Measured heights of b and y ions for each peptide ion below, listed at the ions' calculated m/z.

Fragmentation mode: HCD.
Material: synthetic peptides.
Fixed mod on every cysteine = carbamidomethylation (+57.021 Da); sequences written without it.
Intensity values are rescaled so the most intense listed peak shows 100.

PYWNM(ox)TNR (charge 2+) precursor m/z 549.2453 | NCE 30
175.119 6 y1
261.123 56 b2
289.162 5 y2
390.210 9 y3
419.187 6 y6^2+
447.203 7 b3
500.719 7 y7^2+
537.245 9 y4
561.246 4 b4
651.288 44 y5
837.367 100 y6
1000.431 41 y7

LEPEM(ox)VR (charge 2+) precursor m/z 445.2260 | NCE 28
175.119 2 y1
243.134 24 b2
274.187 1 y2
324.163 100 y5^2+
421.223 4 y3
550.265 6 y4
647.318 69 y5
776.361 2 y6

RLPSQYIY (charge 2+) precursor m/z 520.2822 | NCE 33
182.081 34 y1
270.192 5 b2
291.672 3 b5^2+
295.165 8 y2
373.203 4 b6^2+
454.277 4 b4
582.336 81 b5
745.399 100 b6
858.483 21 b7

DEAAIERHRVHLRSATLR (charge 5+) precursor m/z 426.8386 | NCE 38
175.119 100 y1
245.077 21 b2
288.203 16 y2
352.214 3 y6^2+
389.251 12 y3
403.583 6 y10^3+
408.756 13 y7^2+
449.269 18 y11^3+
460.288 9 y4
477.286 16 y8^2+
501.303 9 y12^3+
526.820 16 y9^2+
544.317 5 y13^3+
547.320 30 y5
582.012 4 y14^3+

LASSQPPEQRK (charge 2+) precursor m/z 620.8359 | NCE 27
185.128 11 b2
272.160 3 b3
359.193 3 b4
377.714 15 y6^2+
431.272 4 y3
485.259 4 y8^2+
487.251 19 b5
528.775 22 y9^2+
564.294 15 y10^2+
657.368 8 y5
754.421 100 y6
882.479 4 y7
1056.543 6 y9